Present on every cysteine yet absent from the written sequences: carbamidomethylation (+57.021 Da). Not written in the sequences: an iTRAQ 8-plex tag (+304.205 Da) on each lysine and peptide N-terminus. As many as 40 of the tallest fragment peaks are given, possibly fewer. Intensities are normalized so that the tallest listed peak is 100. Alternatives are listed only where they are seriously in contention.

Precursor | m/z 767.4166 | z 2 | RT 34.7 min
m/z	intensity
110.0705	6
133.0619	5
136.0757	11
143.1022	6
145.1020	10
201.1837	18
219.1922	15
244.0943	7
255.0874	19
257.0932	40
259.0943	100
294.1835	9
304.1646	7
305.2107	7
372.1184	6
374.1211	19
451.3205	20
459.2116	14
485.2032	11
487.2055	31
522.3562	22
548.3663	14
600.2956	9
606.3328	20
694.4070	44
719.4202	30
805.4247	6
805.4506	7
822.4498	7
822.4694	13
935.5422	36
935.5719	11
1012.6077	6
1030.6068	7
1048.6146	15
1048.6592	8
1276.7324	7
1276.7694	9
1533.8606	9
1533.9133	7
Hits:
1. SVDLPLTLEEN 75%
Fragment ions: 133.06 -> y1 | 244.09 -> y2-H2O | 305.21 -> intact tag | 374.12 -> y3-NH3 | 487.21 -> y4-NH3 | 606.33 -> b3 | 719.42 -> b4 | 1012.61 -> b7-H2O | 1030.61 -> b7

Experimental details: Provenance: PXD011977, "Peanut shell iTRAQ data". In terms of species, the sample is from Arachis hypogaea. Cleaved with trypsin. The measurements were made on TripleTOF 5600.